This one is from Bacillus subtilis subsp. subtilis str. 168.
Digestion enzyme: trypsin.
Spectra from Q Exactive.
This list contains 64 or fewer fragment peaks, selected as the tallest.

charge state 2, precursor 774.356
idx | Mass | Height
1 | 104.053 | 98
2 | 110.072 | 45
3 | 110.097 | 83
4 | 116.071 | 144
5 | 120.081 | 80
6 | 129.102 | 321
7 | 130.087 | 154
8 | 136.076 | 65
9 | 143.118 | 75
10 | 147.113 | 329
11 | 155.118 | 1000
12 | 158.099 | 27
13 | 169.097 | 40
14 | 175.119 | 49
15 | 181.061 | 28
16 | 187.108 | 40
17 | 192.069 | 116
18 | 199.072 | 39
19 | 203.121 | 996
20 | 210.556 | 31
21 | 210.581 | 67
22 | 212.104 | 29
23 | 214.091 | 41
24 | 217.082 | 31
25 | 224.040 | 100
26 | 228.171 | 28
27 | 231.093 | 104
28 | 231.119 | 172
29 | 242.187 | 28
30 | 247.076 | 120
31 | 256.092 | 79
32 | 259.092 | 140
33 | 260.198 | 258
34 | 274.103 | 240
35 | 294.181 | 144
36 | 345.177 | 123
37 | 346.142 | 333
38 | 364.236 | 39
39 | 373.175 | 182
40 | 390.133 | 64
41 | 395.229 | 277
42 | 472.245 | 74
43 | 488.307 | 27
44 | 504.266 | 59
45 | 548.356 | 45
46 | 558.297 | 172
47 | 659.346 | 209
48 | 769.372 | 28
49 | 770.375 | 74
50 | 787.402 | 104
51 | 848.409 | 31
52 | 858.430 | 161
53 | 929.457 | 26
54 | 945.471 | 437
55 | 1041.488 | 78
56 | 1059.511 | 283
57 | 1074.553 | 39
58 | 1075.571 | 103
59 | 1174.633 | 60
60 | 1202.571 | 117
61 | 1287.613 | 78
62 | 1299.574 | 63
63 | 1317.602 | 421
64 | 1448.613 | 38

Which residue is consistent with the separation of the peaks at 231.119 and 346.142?
The step is 115.023; aspartate (D) has residue mass 115.027 and matches it.

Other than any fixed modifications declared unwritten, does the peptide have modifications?
Yes. Modification(s): methylation on E4.

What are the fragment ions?
104.053: imm(M)
120.081: imm(F)
129.102: y1-H2O
130.087: y1-NH3
136.076: imm(Y)
147.113: y1
203.121: a2
231.119: b2
247.076: int. MD
259.092: int. DE(me)
294.181: y2
346.142: b3
390.133: int. MDE(me)
395.229: y3
558.297: y4
659.346: y5
770.375: y6-NH3
787.402: y6
858.430: y7
945.471: y8
1041.488: y9-H2O
1059.511: y9
1202.571: y10
1299.574: y11-H2O
1317.602: y11
1448.613: y12

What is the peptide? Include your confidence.
- VMDE(me)NSAQTYTFK (prob. 90%)

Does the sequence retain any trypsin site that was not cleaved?
No.

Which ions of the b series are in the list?
b2 and b3.

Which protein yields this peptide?
Dihydrolipoyl dehydrogenase (pdhD, P21880), residues 129 to 141.